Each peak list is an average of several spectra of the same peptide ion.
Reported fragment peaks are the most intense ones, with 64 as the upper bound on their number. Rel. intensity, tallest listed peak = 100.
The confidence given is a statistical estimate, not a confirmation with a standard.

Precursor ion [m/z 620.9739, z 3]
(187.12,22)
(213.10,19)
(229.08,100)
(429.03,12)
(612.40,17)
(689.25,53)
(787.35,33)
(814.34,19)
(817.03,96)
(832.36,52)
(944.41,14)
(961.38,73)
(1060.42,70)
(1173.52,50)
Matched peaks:
832.36 → y8
961.38 → y9
1060.42 → y10
1173.52 → y11
817.03 → y15++
229.08 → b2
187.12 → y2-NH3
814.34 → y8-H2O
944.41 → y9-NH3
429.03 → y12-NH3+++ or y12-H2O+++
Best candidate: IDSEDKLVEEGDIVDGK
Confidence in the match: probable
Close rivals: none found
Modifications: none
Theoretical neutral mass: 1859.9000 Da
Matched intensity: 81%
Backbone bonds with an ion: 5 of 16

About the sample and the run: Taxon: Zea mays. How were the ions fragmented? By HCD. Fragments were measured at unit resolution, so match them within 0.5 m/z.